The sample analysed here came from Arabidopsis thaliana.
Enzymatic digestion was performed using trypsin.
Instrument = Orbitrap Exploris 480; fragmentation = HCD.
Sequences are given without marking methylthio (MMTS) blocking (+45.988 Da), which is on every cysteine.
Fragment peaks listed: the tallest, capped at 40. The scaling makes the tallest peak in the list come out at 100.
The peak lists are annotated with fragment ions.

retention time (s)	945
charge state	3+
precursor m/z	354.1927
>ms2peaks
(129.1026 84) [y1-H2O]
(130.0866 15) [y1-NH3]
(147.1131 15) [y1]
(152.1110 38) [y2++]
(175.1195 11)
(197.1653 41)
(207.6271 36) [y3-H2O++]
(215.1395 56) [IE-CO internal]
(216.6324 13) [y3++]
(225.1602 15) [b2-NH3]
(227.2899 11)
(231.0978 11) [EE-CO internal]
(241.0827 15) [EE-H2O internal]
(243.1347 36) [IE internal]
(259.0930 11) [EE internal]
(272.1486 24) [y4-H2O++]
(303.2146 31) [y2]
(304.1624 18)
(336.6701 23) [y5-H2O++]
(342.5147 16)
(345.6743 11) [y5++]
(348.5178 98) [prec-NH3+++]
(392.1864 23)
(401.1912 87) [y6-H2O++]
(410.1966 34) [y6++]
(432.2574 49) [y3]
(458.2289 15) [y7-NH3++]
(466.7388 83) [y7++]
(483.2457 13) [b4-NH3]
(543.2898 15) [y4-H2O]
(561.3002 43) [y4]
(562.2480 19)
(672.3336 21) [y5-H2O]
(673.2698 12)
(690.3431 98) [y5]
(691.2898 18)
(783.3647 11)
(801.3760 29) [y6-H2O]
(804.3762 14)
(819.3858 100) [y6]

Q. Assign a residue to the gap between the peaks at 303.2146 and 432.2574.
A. The gap equals 129.0428 and corresponds to glutamate (E), which has a residue mass of 129.0426.

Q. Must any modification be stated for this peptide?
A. No, there is none to report.

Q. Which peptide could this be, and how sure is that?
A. KIEEEERK (confidence 99%)

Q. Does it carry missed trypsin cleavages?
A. The number of missed sites is 2: after K1 and R7.

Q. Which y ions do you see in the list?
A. y1, y2, y3, y4, y5, y6 and y7.

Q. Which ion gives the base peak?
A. The peak at m/z 819.3858 is y6: the last 6 residues (EEEERK), charge 1+.